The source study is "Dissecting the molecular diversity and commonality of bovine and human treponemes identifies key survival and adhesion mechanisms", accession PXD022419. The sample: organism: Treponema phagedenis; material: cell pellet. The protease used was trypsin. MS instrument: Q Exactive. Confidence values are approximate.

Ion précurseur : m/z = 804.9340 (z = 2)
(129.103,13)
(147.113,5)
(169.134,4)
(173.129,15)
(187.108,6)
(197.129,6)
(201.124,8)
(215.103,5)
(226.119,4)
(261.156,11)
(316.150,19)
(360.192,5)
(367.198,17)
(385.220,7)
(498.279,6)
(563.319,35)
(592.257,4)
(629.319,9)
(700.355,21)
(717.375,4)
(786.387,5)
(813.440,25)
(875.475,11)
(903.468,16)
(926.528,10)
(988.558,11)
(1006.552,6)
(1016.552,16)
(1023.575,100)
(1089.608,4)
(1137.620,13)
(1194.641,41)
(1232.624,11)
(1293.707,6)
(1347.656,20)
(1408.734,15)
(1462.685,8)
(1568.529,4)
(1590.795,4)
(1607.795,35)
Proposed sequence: TVDVGNPILAMHSVR
Est. probability: 99%
Elemental formula: C69H117N21O21S | Calculated mass: 1607.8454 Da | Error: +5.0 ppm | Protein: M18 family aminopeptidase (apeB, A0A0B7GVI8)
Labelled peaks:
173.129	a2
187.108	int SV
201.124	b2
215.103	int VD
316.150	b3
498.279	y4
629.319	y5
700.355	y6
813.440	y7
926.528	y8
1006.552	y9-NH3
1023.575	y9
1137.620	y10
1194.641	y11
1293.707	y12
1408.734	y13
Apparently also in the isolation window: RIDNAFSVLTDDNK (2+, m/z 804.41): y1 147.113, y2 261.156, b3 385.220, y5 592.257, b8 903.468, b9 1016.552, b11 1232.624, b12 1347.656